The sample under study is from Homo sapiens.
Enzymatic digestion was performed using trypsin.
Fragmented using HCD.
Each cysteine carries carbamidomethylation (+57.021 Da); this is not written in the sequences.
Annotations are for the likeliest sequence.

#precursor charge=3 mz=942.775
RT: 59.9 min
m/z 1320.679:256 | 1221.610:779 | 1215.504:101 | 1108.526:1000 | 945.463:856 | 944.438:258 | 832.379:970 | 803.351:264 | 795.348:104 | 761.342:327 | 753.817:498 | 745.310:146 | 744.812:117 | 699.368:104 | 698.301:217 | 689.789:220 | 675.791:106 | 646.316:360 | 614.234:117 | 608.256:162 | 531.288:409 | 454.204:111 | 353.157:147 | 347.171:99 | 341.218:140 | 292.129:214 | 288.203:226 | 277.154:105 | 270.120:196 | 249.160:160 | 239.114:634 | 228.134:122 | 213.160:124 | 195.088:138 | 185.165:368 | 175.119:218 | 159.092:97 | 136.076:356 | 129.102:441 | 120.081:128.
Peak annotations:
m/z 136.076: immonium Y
m/z 175.119: y1
m/z 185.165: VL-CO internal
m/z 213.160: VL internal
m/z 228.134: QV internal
m/z 239.114: b2
m/z 249.160: LY-CO internal
m/z 277.154: LY internal
m/z 288.203: y2
m/z 292.129: YQ internal
m/z 341.218: QVL internal
m/z 353.157: b3
m/z 454.204: b4
m/z 531.288: y4
m/z 608.256: b11^2+
m/z 614.234: b5
m/z 646.316: y5
m/z 689.789: b12^2+
m/z 744.812: b13-H2O^2+
m/z 745.310: b13-NH3^2+
m/z 753.817: b13^2+
m/z 761.342: y6
m/z 803.351: b14^2+
m/z 832.379: y7
m/z 945.463: y8
m/z 1108.526: y9
m/z 1215.504: b11
m/z 1221.610: y10
m/z 1320.679: y11
Ranked matches:
1. THNTCKAEGSEYQVLYIADDNEIR, very high
Modifications: only the fixed ones
Bonds covered: 16 of 23
Order not shown by the fragments: T1-H2, K6-E11, N21-E22